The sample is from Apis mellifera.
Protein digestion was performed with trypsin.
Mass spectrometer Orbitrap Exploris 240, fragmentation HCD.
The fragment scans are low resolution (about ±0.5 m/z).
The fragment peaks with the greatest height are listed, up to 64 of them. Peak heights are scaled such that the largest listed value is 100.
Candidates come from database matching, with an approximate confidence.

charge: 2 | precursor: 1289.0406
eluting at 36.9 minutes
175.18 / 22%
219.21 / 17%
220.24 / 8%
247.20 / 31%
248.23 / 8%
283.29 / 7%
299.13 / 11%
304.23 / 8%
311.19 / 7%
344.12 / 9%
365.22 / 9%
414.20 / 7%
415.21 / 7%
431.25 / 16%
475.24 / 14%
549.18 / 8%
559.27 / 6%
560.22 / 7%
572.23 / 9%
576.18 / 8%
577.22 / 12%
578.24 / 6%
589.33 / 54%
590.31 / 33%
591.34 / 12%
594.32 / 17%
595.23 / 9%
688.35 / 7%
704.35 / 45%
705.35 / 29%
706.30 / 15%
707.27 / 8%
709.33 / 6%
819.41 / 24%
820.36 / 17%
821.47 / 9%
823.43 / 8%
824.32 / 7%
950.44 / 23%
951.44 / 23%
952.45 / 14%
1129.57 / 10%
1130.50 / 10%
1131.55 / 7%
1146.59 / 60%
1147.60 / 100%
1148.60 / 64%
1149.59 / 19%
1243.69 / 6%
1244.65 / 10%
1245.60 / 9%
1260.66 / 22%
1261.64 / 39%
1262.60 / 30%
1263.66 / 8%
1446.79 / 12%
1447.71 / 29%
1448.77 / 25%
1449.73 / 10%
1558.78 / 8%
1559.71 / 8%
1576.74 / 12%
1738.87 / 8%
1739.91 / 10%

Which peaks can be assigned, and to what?
* 175.18 = y(1)
* 219.21 = a(2)
* 247.20 = b(2)
* 304.23 = y(2)
* 475.24 = y(4)
* 572.23 = y(5)-NH3
* 589.33 = y(5)
* 594.32 = b(5)-NH3
* 704.35 = y(6)
* 819.41 = y(7)
* 823.43 = b(7)-NH3
* 950.44 = y(8)
* 1129.57 = y(10)-NH3
* 1131.55 = b(9)
* 1146.59 = y(10)
* 1243.69 = y(11)-NH3
* 1260.66 = y(11)
* 1446.79 = y(12)

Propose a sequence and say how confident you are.
1. VFYSNNDYQWNPVMDDNGNER 99%

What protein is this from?
Hemocytin isoform X1 (LOC411597, A0A7M7GRN2), residues 2237 to 2257.

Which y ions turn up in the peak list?
y1, y2, y4, y5, y6, y7, y8, y10, y11 and y12.

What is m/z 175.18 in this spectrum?
m/z: 175.18 | Ion: y(1) | Description: the last residue (R), charge 1+